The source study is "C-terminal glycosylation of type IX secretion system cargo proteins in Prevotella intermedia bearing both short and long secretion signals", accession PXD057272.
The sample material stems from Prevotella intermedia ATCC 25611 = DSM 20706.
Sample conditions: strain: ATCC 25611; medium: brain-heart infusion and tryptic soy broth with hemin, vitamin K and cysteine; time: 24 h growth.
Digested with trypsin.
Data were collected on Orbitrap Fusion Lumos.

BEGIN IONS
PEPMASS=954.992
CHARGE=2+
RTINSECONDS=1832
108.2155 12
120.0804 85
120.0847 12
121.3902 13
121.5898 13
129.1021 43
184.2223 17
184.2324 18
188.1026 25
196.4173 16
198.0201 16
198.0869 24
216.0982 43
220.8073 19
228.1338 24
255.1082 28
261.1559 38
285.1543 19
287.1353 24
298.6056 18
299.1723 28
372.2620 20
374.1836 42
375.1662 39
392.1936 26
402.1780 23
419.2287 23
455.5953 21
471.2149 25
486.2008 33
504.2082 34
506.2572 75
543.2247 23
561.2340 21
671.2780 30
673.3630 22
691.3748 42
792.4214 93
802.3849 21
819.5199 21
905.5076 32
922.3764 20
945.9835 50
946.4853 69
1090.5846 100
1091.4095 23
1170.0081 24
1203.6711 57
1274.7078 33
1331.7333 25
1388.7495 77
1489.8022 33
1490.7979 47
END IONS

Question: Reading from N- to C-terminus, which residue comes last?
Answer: Lysine (K).

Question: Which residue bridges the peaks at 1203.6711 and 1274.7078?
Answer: The observed gap, 71.0367, agrees with the residue mass of alanine (A), 71.0371.

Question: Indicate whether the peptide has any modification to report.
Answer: Yes, it carries carbamidomethylation on K14.

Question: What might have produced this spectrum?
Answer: QSGFTGGAINAITK(cam)SGTNK
Conf.: 90%

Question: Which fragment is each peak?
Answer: immonium F at 120.0804, y1-H2O at 129.1021, a2 at 188.1026, b2-H2O at 198.0869, b2 at 216.0982, internal-IN at 228.1338, b3-H2O at 255.1082, y2 at 261.1559, internal-TGGA at 287.1353, internal-AIN at 299.1723, b4-H2O at 402.1780, y4 at 419.2287, b5-NH3 at 504.2082, y5 at 506.2572, b6-NH3 at 561.2340, y6-H2O at 673.3630, y6 at 691.3748, y7 at 792.4214, y8 at 905.5076, prec-H2O++ at 945.9835, prec-NH3++ at 946.4853, y10 at 1090.5846, y11 at 1203.6711, y12 at 1274.7078, y13 at 1331.7333, y14 at 1388.7495, y15 at 1489.8022, y15 isotope at 1490.7979

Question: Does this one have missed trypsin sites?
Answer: No, none.